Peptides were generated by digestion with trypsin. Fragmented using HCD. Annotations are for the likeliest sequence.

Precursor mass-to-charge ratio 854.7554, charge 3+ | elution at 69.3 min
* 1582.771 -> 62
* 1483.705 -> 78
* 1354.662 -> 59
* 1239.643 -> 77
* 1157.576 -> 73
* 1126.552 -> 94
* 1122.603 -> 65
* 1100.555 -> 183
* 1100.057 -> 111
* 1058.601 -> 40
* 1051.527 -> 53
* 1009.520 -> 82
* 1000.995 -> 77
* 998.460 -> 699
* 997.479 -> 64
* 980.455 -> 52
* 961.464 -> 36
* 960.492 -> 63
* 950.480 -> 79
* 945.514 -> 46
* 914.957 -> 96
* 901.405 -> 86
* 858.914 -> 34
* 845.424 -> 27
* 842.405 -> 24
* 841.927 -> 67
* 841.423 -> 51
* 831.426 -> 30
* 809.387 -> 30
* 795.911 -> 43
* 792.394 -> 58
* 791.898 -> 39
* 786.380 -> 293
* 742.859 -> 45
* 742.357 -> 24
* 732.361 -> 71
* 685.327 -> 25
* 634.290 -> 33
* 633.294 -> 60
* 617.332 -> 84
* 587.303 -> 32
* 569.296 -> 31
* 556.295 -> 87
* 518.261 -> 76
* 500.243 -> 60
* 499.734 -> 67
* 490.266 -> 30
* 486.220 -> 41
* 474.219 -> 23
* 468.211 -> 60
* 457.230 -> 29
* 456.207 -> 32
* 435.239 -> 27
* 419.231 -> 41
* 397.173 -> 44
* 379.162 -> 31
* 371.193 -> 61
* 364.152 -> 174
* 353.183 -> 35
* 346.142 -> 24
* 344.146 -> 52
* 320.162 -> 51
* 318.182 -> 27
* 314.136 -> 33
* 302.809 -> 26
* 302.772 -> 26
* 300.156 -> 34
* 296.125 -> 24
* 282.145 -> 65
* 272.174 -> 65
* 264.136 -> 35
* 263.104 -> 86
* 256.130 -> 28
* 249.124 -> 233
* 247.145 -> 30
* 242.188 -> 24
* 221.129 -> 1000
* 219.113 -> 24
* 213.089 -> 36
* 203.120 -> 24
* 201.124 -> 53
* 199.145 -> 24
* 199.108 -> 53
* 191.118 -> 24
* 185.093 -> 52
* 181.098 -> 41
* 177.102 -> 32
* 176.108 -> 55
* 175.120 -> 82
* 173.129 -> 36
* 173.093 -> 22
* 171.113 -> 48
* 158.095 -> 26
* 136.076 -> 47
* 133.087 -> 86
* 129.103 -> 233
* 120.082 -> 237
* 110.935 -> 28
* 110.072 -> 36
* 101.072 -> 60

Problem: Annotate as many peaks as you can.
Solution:
175.120  y1+ +R
556.295  y4+ +YAF
685.327  y5+ +E
786.380  y6+ +T
901.405  y7+ +N(+0.98)
998.460  y8+ +P
499.734  y8++
1126.552  y9+ +K
1239.643  y10+ +L
1354.662  y11+ +D
1483.705  y12+ +E
742.357  y12++
1582.771  y13+ +V
791.898  y13++
841.423  y14++ +V
914.957  y15++ +F
950.480  y16++ +A
1000.995  y17++ +T
1051.527  y18++ +T
1100.057  y19++ +P
1157.576  y20++ +D
249.124  b2+ +TF
364.152  b3+ +D
831.426  b15++
158.095  y1-NH3+
346.142  b3-H2O+
221.129  a2+
171.113  int. PT-CO
173.093  int. TA
181.098  int. PT-H2O
185.093  int. DP-CO
191.118  int. AF-CO
199.108  int. PT
199.145  int. VV
213.089  int. DP
219.113  int. AF
242.188  int. LK
247.145  int. FV
263.104  int. FD
282.145  int. PTT-H2O
296.125  int. DPT-H2O
300.156  int. PTT
314.136  int. DPT
318.182  int. AFV
320.162  int. TAF
344.146  int. VED
371.193  int. PTTA
419.231  int. TAFV
457.230  int. VEDL
518.261  int. PTTAF
617.332  int. PTTAFV
120.082  Imm-F
136.076  Imm-Y
792.394  y13++ 13C
841.927  y14++ 13C
1100.555  y19++ 13C

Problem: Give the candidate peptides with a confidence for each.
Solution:
  TFDPTTAFVVEDLKPN(+0.98)TEYAFR (99%)

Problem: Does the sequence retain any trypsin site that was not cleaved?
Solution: No.

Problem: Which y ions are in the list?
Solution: y1, y4, y5, y6, y7, y8, y9, y10, y11, y12, y13, y14, y15, y16, y17, y18, y19 and y20.